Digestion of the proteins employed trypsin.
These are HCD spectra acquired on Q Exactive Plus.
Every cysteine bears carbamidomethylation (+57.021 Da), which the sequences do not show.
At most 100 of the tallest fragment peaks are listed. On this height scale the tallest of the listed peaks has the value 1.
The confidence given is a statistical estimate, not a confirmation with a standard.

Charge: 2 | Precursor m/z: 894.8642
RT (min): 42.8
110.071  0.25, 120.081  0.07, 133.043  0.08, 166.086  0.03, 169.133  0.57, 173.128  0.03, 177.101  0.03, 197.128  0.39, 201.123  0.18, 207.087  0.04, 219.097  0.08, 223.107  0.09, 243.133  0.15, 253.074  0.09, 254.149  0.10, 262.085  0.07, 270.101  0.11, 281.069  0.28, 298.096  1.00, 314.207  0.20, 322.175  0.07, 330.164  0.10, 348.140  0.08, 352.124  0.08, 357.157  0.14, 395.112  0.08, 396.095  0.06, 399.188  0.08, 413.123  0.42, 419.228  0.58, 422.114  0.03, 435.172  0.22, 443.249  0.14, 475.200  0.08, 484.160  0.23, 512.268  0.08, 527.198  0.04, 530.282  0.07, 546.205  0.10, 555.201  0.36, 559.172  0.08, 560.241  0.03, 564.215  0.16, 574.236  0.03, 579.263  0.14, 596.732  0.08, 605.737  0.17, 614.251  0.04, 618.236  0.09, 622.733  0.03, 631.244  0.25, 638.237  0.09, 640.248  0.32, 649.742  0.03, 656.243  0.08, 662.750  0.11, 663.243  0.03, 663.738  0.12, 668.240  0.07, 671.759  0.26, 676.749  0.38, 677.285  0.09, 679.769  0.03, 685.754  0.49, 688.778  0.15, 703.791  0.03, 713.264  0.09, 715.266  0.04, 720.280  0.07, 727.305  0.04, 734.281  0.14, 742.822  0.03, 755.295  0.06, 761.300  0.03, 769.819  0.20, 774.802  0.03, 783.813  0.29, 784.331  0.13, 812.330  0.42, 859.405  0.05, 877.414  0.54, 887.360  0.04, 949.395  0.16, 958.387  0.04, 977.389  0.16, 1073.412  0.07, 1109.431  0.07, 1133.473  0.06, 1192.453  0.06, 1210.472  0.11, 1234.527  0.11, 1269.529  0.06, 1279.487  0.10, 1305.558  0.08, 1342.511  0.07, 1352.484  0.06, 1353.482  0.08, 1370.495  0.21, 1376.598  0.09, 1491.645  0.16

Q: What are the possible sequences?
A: {"CHDAATGVHCTCPVGF": "99%"}

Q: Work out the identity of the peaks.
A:
- 110.071: imm. H
- 120.081: imm. F
- 133.043: a1
- 166.086: y1
- 169.133: internal PV-CO
- 197.128: internal PV
- 223.107: y2
- 254.149: internal PVG
- 262.085: internal CT
- 270.101: a2
- 298.096: b2
- 322.175: y3
- 357.157: internal CPV
- 395.112: b3-H2O
- 413.123: b3
- 419.228: y4
- 422.114: internal CTC
- 475.200: b9^2
- 484.160: b4
- 527.198: a5
- 546.205: b10-H2O^2
- 555.201: b5
- 559.172: internal HCTC
- 579.263: y5
- 596.732: b11-H2O^2
- 605.737: b11^2
- 638.237: b6-H2O
- 656.243: b6
- 676.749: b12-H2O^2
- 685.754: b12^2
- 713.264: b7
- 734.281: b13^2
- 774.802: b14-H2O^2
- 783.813: b14^2
- 812.330: b8
- 949.395: b9
- 977.389: y8
- 1109.431: b10
- 1133.473: y10
- 1192.453: b11-H2O
- 1210.472: b11
- 1234.527: y11
- 1305.558: y12
- 1342.511: a12
- 1352.484: b12-H2O
- 1353.482: b12-H2O iso1
- 1370.495: b12
- 1376.598: y13
- 1491.645: y14

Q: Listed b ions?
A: b2, b3, b4, b5, b6, b7, b8, b9, b10, b11, b12, b13 and b14.

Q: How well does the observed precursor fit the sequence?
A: From the calculated m/z, 894.8662, an error of -2.2 ppm follows.

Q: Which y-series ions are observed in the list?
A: y1, y2, y3, y4, y5, y8, y10, y11, y12, y13 and y14.